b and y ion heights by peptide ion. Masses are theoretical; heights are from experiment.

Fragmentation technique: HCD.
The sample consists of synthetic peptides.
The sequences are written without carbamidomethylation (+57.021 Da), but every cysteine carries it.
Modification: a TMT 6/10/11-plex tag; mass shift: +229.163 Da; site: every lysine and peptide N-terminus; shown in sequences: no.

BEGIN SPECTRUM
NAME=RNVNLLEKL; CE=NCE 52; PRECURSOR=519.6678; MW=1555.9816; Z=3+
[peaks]
* moz 132.102; abundance 59; assignment y1+
* moz 193.639; abundance 333; assignment b1++
* moz 250.661; abundance 488; assignment b2++
* moz 300.195; abundance 131; assignment b3++
* moz 357.216; abundance 999; assignment b4++
* moz 386.271; abundance 333; assignment b1+
* moz 413.758; abundance 250; assignment b5++
* moz 470.301; abundance 83; assignment b6++
* moz 489.360; abundance 476; assignment y2+
* moz 500.314; abundance 119; assignment b2+
* moz 599.383; abundance 155; assignment b3+
* moz 618.402; abundance 511; assignment y3+
* moz 713.426; abundance 619; assignment b4+
* moz 731.486; abundance 202; assignment y4+
* moz 826.510; abundance 107; assignment b5+
* moz 1068.636; abundance 48; assignment b7+
END SPECTRUM

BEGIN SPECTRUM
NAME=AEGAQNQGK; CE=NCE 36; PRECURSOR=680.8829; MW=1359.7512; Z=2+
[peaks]
* moz 301.207; abundance 999; assignment b1+
* moz 376.276; abundance 519; assignment y1+
* moz 430.250; abundance 939; assignment b2+
* moz 433.297; abundance 909; assignment y2+
* moz 558.308; abundance 330; assignment b4+
* moz 675.399; abundance 569; assignment y4+
* moz 686.367; abundance 440; assignment b5+
* moz 803.457; abundance 470; assignment y5+
* moz 928.469; abundance 290; assignment b7+
* moz 931.516; abundance 929; assignment y7+
* moz 1060.558; abundance 969; assignment y8+
END SPECTRUM

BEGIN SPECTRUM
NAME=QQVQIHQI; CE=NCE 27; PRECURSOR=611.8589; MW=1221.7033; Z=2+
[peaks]
* moz 260.160; abundance 130; assignment y2+
* moz 358.229; abundance 20; assignment b1+
* moz 397.219; abundance 280; assignment y3+
* moz 482.282; abundance 659; assignment b6++
* moz 486.287; abundance 20; assignment b2+
* moz 510.303; abundance 40; assignment y4+
* moz 546.312; abundance 999; assignment b7++
* moz 585.356; abundance 60; assignment b3+
* moz 638.362; abundance 20; assignment y5+
* moz 713.414; abundance 200; assignment b4+
* moz 826.498; abundance 450; assignment b5+
* moz 963.557; abundance 210; assignment b6+
END SPECTRUM

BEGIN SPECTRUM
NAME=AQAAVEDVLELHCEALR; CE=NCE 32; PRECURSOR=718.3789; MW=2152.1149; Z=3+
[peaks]
* moz 175.119; abundance 440; assignment y1+
* moz 288.203; abundance 160; assignment y2+
* moz 301.207; abundance 140; assignment b1+
* moz 359.240; abundance 110; assignment y3+
* moz 393.190; abundance 360; assignment y6++
* moz 429.266; abundance 50; assignment b2+
* moz 449.732; abundance 140; assignment y7++
* moz 488.283; abundance 90; assignment y4+
* moz 500.303; abundance 150; assignment b3+
* moz 514.253; abundance 60; assignment y8++
* moz 570.795; abundance 200; assignment y9++
* moz 571.340; abundance 420; assignment b4+
* moz 620.329; abundance 180; assignment y10++
* moz 648.313; abundance 460; assignment y5+
* moz 670.409; abundance 519; assignment b5+
* moz 677.843; abundance 70; assignment y11++
* moz 742.364; abundance 50; assignment y12++
* moz 753.412; abundance 100; assignment b12++
* moz 785.372; abundance 759; assignment y6+
* moz 791.898; abundance 100; assignment y13++
* moz 799.451; abundance 170; assignment b6+
* moz 897.948; abundance 160; assignment b14++
* moz 898.456; abundance 579; assignment y7+
* moz 914.478; abundance 999; assignment b7+
* moz 933.467; abundance 170; assignment b15++
* moz 990.009; abundance 150; assignment b16++
* moz 1013.547; abundance 509; assignment b8+
* moz 1027.499; abundance 549; assignment y8+
* moz 1126.631; abundance 110; assignment b9+
* moz 1140.583; abundance 360; assignment y9+
* moz 1239.651; abundance 60; assignment y10+
* moz 1255.673; abundance 200; assignment b10+
* moz 1354.678; abundance 60; assignment y11+
* moz 1368.757; abundance 120; assignment b11+
* moz 1483.721; abundance 50; assignment y12+
END SPECTRUM

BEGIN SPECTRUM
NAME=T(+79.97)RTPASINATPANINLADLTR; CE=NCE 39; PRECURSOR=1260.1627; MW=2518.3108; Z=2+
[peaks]
* moz 175.119; abundance 420; assignment y1+
* moz 276.167; abundance 80; assignment y2+
* moz 389.251; abundance 999; assignment y3+
* moz 504.278; abundance 110; assignment y4+
* moz 575.315; abundance 60; assignment y5+
* moz 688.399; abundance 70; assignment y6+
* moz 802.442; abundance 80; assignment y7+
* moz 915.526; abundance 70; assignment y8+
* moz 1055.074; abundance 70; assignment y20++
* moz 1197.659; abundance 300; assignment y11+
* moz 1298.706; abundance 80; assignment y12+
* moz 1369.743; abundance 70; assignment y13+
* moz 1483.786; abundance 80; assignment y14+
* moz 1683.902; abundance 40; assignment y16+
* moz 1851.992; abundance 100; assignment y18+
* moz 1953.040; abundance 50; assignment y19+
END SPECTRUM

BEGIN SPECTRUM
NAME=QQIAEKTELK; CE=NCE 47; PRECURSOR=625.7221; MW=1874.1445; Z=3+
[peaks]
* moz 358.229; abundance 999; assignment b1+
* moz 376.276; abundance 539; assignment y1+
* moz 486.287; abundance 969; assignment b2+
* moz 489.360; abundance 360; assignment y2+
* moz 538.858; abundance 40; assignment y5++
* moz 599.371; abundance 320; assignment b3+
* moz 618.402; abundance 120; assignment y3+
* moz 629.382; abundance 30; assignment b7++
* moz 638.897; abundance 50; assignment y7++
* moz 670.409; abundance 230; assignment b4+
* moz 693.903; abundance 80; assignment b8++
* moz 695.440; abundance 20; assignment y8++
* moz 719.450; abundance 210; assignment y4+
* moz 750.445; abundance 20; assignment b9++
* moz 759.469; abundance 30; assignment y9++
* moz 799.451; abundance 190; assignment b5+
END SPECTRUM

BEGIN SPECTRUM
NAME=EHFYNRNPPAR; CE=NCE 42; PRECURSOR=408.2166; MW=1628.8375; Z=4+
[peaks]
* moz 172.108; abundance 10; assignment y3++
* moz 175.119; abundance 480; assignment y1+
* moz 220.634; abundance 40; assignment y4++
* moz 246.156; abundance 70; assignment y2+
* moz 248.639; abundance 130; assignment b2++
* moz 322.174; abundance 30; assignment b3++
* moz 343.209; abundance 310; assignment y3+
* moz 355.706; abundance 30; assignment y6++
* moz 359.213; abundance 999; assignment b1+
* moz 359.521; abundance 10; assignment b6+++
* moz 397.535; abundance 20; assignment b7+++
* moz 412.728; abundance 100; assignment y7++
* moz 440.262; abundance 420; assignment y4+
* moz 460.727; abundance 20; assignment b5++
* moz 494.260; abundance 200; assignment y8++
* moz 496.272; abundance 480; assignment b2+
* moz 538.777; abundance 30; assignment b6++
* moz 554.305; abundance 120; assignment y5+
* moz 567.794; abundance 90; assignment y9++
* moz 595.799; abundance 50; assignment b7++
* moz 643.340; abundance 60; assignment b3+
END SPECTRUM

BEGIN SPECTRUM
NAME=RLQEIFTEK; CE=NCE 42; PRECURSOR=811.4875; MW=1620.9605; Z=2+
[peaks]
* moz 376.276; abundance 999; assignment y1+
* moz 378.732; abundance 92; assignment b4++
* moz 386.271; abundance 802; assignment b1+
* moz 435.274; abundance 39; assignment b5++
* moz 499.355; abundance 197; assignment b2+
* moz 505.318; abundance 381; assignment y2+
* moz 606.366; abundance 460; assignment y3+
* moz 627.414; abundance 145; assignment b3+
* moz 753.434; abundance 381; assignment y4+
* moz 756.457; abundance 513; assignment b4+
* moz 866.518; abundance 237; assignment y5+
* moz 869.541; abundance 92; assignment b5+
* moz 995.561; abundance 105; assignment y6+
* moz 1016.609; abundance 53; assignment b6+
* moz 1123.620; abundance 66; assignment y7+
* moz 1236.704; abundance 118; assignment y8+
* moz 1246.699; abundance 197; assignment b8+
END SPECTRUM